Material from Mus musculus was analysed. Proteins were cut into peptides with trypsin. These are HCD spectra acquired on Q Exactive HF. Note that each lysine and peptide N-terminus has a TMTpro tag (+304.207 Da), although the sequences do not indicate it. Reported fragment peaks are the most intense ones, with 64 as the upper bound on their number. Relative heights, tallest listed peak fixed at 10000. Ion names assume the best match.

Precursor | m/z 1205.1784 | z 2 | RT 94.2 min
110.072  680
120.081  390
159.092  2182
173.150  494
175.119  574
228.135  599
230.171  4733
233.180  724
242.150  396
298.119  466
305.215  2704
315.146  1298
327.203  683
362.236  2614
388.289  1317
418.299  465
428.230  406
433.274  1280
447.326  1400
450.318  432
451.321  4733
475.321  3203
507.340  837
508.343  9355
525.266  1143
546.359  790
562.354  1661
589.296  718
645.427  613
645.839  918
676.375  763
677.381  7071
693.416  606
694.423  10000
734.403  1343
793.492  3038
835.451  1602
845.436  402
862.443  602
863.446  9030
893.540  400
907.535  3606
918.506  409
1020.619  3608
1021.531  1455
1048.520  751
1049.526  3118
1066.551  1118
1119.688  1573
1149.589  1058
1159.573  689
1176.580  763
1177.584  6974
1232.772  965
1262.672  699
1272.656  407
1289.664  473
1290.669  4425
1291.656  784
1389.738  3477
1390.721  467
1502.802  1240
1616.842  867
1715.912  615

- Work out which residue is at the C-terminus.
  Lysine (K)

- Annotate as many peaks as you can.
  694.423 (y3); 508.343 (y2); 863.446 (b6); 677.381 (b4); 1177.584 (b8); 451.321 (y1); 1290.669 (b9); 1020.619 (y6); 907.535 (y5); 1389.738 (b10); 475.321 (b2); 1049.526 (b7); 793.492 (y4); 305.215 (tag ion); 362.236 (b1); 159.092 (imm W); 562.354 (b3); 835.451 (a6); 1119.688 (y7); 1021.531 (a7); 447.326 (a2); 734.403 (b5); 315.146 (int(WQ)); 1149.589 (a8); 1232.772 (y8); 1262.672 (a9); 1159.573 (b8-H2O); 327.203 (int(VLN)); 228.135 (int(LN)); 1272.656 (b9-H2O); 428.230 (int(WQL)); 845.436 (b6-H2O); 242.150 (int(QL))

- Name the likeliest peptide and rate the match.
  GLSDGEWQLVLNVWGK (confidence 99%)

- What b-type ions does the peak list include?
  b1, b2, b3, b4, b5, b6, b7, b8, b9 and b10.

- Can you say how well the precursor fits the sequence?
  m/z calculated: 1205.1747. Resulting error: +3.0 ppm.

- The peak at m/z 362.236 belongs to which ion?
  It is b1 at m/z 362.236: the first residue (G), charge 1+.